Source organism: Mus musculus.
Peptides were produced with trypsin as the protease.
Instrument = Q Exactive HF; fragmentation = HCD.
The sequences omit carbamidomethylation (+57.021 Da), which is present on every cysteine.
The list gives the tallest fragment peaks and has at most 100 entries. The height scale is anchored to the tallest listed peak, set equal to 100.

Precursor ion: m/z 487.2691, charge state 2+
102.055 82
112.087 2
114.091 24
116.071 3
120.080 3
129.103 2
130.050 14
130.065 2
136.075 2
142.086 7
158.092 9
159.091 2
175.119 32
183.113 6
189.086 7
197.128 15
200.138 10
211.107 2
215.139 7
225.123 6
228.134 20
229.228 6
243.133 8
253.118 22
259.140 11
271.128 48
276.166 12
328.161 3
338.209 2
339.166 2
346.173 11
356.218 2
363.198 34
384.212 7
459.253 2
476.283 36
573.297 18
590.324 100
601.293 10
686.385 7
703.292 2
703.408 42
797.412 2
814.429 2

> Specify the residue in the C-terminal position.
Residue: arginine (R).

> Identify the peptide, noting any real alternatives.
(+27.99)-IEINLSTR, 85%

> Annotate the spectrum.
590.324: y(5) | 102.055: immonium E | 271.128: b(2) | 703.408: y(6) | 476.283: y(4) | 363.198: y(3) | 175.119: y(1) | 114.091: a(1) | 253.118: b(2)-H2O | 228.134: int(IN) | 573.297: y(5)-NH3 | 276.166: y(2) | 259.140: y(2)-NH3 | 346.173: y(3)-NH3 | 200.138: int(IN-CO) | 158.092: y(1)-NH3 | 243.133: a(2) | 384.212: b(3) | 686.385: y(6)-NH3 | 142.086: b(1) | 189.086: int(ST) | 356.218: a(3) | 459.253: y(4)-NH3 | 112.087: immonium R-NH3